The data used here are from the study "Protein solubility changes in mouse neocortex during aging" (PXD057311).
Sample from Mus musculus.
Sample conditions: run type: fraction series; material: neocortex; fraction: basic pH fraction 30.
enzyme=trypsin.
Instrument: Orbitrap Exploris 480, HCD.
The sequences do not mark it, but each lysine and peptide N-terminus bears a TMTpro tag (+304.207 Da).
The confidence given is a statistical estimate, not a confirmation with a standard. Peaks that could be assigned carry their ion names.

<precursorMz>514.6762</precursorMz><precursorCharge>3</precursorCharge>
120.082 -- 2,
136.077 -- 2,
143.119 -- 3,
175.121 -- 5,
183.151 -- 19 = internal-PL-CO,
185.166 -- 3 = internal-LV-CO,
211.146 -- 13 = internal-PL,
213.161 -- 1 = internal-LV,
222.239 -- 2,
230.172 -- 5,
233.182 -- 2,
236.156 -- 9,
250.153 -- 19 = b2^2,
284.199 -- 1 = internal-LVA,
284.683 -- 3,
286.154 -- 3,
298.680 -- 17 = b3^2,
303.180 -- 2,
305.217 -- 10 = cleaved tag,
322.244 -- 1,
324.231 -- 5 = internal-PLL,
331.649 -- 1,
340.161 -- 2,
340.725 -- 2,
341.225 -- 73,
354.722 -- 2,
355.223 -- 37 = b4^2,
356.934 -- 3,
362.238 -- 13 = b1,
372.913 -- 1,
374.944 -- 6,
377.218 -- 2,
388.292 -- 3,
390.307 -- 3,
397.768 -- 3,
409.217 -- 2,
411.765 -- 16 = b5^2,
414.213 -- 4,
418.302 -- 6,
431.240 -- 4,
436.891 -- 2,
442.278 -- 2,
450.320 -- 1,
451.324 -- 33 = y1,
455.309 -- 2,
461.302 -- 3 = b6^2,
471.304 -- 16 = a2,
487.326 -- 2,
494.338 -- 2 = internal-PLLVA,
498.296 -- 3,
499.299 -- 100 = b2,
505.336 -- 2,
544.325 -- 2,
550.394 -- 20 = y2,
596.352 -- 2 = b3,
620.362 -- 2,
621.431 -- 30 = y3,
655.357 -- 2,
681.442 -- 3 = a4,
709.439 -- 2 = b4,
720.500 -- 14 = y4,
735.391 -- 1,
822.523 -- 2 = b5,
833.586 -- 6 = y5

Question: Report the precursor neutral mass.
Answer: The expression (m/z − 1.00728) × 3 evaluates to 1541.007 Da.

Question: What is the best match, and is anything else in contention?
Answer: GHPLLVAVK 99%

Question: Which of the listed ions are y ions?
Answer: y1, y2, y3, y4 and y5.